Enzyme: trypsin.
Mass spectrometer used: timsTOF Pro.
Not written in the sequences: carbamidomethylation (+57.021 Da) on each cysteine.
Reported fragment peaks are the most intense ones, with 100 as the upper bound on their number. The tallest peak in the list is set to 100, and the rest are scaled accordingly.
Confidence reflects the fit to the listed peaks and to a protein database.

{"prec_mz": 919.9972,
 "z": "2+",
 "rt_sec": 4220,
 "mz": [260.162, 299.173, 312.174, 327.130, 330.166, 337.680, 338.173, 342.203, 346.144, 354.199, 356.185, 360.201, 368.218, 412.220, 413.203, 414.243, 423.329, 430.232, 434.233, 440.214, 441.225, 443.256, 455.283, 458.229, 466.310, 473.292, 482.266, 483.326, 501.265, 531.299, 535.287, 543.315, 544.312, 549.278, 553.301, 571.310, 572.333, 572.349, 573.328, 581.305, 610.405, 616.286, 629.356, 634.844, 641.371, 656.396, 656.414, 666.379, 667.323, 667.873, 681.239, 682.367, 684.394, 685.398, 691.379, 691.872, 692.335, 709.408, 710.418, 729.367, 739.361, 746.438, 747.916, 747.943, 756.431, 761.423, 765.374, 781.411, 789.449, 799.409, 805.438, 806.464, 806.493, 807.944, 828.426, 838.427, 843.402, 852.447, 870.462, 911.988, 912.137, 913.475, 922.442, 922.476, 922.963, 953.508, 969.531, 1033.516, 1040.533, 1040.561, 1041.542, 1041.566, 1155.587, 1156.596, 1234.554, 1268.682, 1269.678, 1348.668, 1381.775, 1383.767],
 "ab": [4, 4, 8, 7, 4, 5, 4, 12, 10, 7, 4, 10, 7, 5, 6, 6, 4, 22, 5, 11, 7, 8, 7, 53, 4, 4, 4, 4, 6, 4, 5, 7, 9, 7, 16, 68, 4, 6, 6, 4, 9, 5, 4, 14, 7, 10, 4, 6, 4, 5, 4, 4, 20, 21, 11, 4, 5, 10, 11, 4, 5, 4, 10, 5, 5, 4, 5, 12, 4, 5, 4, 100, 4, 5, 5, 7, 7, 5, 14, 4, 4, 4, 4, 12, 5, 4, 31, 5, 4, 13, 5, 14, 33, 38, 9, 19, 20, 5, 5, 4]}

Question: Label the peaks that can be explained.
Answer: int(INA) 299.173 | b4-H2O 327.130 | int(TDL) 330.166 | int(DLL) 342.203 | y3 360.201 | a5 430.232 | b5-H2O 440.214 | b5 458.229 | y4 473.292 | a6 543.315 | b6-H2O 553.301 | b6 571.310 | y5 572.349 | y11²⁺ 634.844 | a7 656.396 | b7-H2O 666.379 | y12-H2O²⁺ 682.367 | b7 684.394 | y12²⁺ 691.379 | y6 709.408 | y13²⁺ 747.916 | b8-H2O 781.411 | y7-NH3 789.449 | b8 799.409 | y14²⁺ 805.438 | y7 806.464 | b9-H2O 852.447 | b9 870.462 | y8 969.531 | b10 1033.516 | y9 1040.561 | y9 isotope 1041.566 | y10 1155.587 | y10 isotope 1156.596 | y11 1268.682 | y11 isotope 1269.678 | b13-H2O 1348.668 | y12 1381.775

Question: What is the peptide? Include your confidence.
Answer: GATDLLIDAYPHVINAR (confidence 99%)

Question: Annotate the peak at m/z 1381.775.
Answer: m/z 1381.775 is y12: the last 12 residues (LIDAYPHVINAR), charge 1+.